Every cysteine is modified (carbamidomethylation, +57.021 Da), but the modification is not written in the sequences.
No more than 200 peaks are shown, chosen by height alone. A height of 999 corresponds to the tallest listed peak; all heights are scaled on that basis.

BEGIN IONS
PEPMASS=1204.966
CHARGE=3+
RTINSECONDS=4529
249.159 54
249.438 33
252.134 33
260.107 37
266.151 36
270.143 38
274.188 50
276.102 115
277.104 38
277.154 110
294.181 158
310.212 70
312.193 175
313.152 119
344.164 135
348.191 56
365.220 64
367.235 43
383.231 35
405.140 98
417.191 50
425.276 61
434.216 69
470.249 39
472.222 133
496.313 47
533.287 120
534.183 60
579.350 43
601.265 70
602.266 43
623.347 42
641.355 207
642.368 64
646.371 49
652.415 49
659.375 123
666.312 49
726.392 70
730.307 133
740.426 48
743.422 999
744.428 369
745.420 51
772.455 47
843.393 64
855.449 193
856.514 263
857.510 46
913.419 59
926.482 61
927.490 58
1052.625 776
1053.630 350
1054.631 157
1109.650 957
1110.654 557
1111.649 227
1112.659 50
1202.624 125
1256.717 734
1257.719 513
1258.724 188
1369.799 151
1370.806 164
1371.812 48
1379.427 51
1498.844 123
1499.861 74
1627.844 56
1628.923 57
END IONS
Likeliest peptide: YIAPTILTDVDPQSPVM[Oxidation]QEEIFGPVLPIVCVR
Estimated confidence: very strong, 99%
Monoisotopic mass: 3611.8619 Da | Share of listed intensity explained: 86% | Bond coverage: 16 of 31 | Precursor neutral mass: 3611.876 Da | Residues whose order the peaks leave open: Y1-I2, P4-I6, T8-D11, P12-E19, P24-V25, V31-R32
Identified fragments: 743.422 y6, 1109.650 y10, 1052.625 y9, 1256.717 y11, 1110.654 y10 isotope, 1257.719 y11 isotope, 744.428 y6 isotope, 1053.630 y9 isotope, 856.514 y7, 1111.649 y10 2nd isotope, 1258.724 y11 2nd isotope, 312.193 int(PTI), 1370.806 y12 isotope, 294.181 int(PTI-H2O), 1054.631 y9 2nd isotope, 1369.799 y12, 344.164 int(PVM[Oxidation]), 472.222 int(PVM[Oxidation]Q), 730.307 int(PVM[Oxidation]QEE), 1202.624 b11, 659.375 b6, 1498.844 y13, 533.287 y4, 313.152 int(PQS), 276.102 int(M[Oxidation]Q), 277.154 b2, 405.140 int(M[Oxidation]QE), 601.265 int(PVM[Oxidation]QE), 310.212 int(PVL), 726.392 y6-NH3, 434.216 y3, 425.276 int(PTIL), 534.183 int(M[Oxidation]QEE), 348.191 b3, 249.159 a2, 1112.659 y10 3rd isotope, 274.188 y2, 417.191 y3-NH3, 646.371 y5, 1371.812 y12 2nd isotope, 772.455 b7, 367.235 int(GPVL), 602.266 int(PVM[Oxidation]QE) isotope, 277.104 int(M[Oxidation]Q) isotope, 270.143 int(APT), 260.107 int(VC), 383.231 int(IAPT), 252.134 int(APT-H2O)

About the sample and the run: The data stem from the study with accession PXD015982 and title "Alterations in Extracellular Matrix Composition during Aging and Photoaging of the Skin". The sample was taken from Homo sapiens. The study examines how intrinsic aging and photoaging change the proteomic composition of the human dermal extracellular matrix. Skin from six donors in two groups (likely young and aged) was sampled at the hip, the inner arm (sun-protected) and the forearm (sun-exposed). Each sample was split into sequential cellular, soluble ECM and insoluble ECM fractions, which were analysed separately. Digestion was done with trypsin. Tandem mass spectra were obtained on LTQ Orbitrap Velos.